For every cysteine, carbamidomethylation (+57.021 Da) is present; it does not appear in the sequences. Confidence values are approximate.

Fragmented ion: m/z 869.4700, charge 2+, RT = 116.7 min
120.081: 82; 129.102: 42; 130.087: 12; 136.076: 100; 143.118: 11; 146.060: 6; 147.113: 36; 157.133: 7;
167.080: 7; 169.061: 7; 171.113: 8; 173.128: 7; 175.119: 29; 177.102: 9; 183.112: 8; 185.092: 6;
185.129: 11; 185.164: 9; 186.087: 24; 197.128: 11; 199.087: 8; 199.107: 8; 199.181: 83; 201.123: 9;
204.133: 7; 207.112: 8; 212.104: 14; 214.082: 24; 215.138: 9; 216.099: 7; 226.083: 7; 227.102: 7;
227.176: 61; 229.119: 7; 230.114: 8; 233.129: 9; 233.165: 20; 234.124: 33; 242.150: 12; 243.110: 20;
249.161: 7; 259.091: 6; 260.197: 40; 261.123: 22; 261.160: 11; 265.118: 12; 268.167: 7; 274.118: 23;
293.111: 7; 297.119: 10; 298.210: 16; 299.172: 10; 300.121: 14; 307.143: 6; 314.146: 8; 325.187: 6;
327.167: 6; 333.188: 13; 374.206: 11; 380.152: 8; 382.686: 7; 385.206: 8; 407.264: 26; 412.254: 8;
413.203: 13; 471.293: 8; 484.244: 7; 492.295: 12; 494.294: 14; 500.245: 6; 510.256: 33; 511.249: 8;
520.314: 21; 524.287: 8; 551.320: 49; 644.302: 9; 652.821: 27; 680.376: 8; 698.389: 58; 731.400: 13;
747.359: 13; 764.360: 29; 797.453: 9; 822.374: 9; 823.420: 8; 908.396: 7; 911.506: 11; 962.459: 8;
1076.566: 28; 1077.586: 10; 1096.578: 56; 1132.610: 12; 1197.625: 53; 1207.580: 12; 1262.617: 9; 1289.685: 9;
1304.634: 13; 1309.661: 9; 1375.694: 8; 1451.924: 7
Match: LLANQTGQNVFGSFLK selected as M+1 (fairly confident, 90%)
PTMs: none | Calculated monoisotopic mass: 1735.9257 Da | Intensity explained: 40% | Precursor neutral mass: 1736.925 Da (M+1 peak)
Peak labels:
199.181	a2
120.081	imm F
227.176	b2
698.389	b7
1096.578	y10
1197.625	y11
551.320	y5
129.102	y1-H2O
260.197	y2
147.113	y1
407.264	y3
298.210	b3
494.294	y4
130.087	y1-NH3
911.506	y8
299.172	internal LAN
797.453	y7
314.146	internal ANQ
412.254	b4
680.376	b7-H2O

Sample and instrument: The sample was taken from Homo sapiens. Proteolysis: trypsin. Fragmentation: HCD.